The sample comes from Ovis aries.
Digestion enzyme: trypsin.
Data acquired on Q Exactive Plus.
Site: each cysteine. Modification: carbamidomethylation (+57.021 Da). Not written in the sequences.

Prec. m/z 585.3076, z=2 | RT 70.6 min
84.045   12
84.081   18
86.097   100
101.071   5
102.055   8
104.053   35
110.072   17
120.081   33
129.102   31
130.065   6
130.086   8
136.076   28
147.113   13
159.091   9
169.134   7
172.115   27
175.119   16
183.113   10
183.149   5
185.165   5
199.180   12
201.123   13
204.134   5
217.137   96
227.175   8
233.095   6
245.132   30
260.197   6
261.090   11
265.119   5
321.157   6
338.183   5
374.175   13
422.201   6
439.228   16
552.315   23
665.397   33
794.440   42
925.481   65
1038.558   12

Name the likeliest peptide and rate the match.
MLMELLTYR (0.99)

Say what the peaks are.
mz,ion
86.097,imm L/I
217.137,a2
925.481,y7
794.440,y6
104.053,imm M
665.397,y5
245.132,b2
136.076,imm Y
552.315,y4
175.119,y1
439.228,y3
374.175,internal LME
84.045,imm E-H2O
1038.558,y8
199.180,internal LL-CO
261.090,internal ME
102.055,imm E
227.175,internal LL
422.201,y3-NH3
233.095,internal ME-CO
321.157,y2-NH3
265.119,internal TY
338.183,y2

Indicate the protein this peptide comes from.
Pyruvate dehydrogenase E1 component subunit alpha (JEQ12_017274, A0A836A3Q5), residues 278 to 286.

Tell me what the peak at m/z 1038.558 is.
m/z 1038.558 is due to y8, that is, the last 8 residues (LMELLTYR), charge 1+.

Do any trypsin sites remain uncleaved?
None.